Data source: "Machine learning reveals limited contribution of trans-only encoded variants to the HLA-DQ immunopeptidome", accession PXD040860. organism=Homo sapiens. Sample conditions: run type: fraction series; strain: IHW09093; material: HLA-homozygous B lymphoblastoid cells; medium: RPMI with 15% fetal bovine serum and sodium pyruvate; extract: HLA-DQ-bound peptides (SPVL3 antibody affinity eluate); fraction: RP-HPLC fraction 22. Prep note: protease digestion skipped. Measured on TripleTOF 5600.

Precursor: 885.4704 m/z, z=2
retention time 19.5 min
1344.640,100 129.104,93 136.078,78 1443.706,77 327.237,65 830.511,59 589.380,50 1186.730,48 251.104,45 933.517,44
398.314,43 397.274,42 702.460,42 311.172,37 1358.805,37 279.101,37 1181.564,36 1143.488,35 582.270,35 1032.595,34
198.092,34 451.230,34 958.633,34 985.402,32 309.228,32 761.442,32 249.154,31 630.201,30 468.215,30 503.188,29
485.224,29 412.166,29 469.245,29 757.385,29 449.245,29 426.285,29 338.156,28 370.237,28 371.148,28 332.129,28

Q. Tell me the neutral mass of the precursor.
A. Evaluating 2 × (m/z − 1.00728) gives 1768.926 Da.

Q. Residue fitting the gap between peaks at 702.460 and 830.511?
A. Subtraction gives 128.051, which matches the residue mass of glutamine (Q) (128.059).

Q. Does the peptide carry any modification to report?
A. No, none.

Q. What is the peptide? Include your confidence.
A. KVVVYLQKLDTAYDD
Estimated probability: 99%
Other possibilities: none in contention

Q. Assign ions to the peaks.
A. 1344.64 (y11) | 136.08 (immonium Y) | 1443.71 (y12) | 327.24 (b3) | 830.51 (b7) | 589.38 (b5) | 1186.73 (b10) | 251.10 (YD-CO internal) | 702.46 (b6) | 1358.81 (b12) | 279.10 (YD internal) | 1181.56 (y10) | 582.27 (y10-H2O(2+)) | 958.63 (b8) | 309.23 (b3-H2O) | 761.44 (b13(2+))

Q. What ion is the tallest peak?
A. m/z 1344.640: y11, the last 11 residues (YLQKLDTAYDD), charge 1+.

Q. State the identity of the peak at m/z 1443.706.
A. m/z 1443.706 is y12: the last 12 residues (VYLQKLDTAYDD), charge 1+.

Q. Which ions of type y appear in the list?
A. y10, y11 and y12.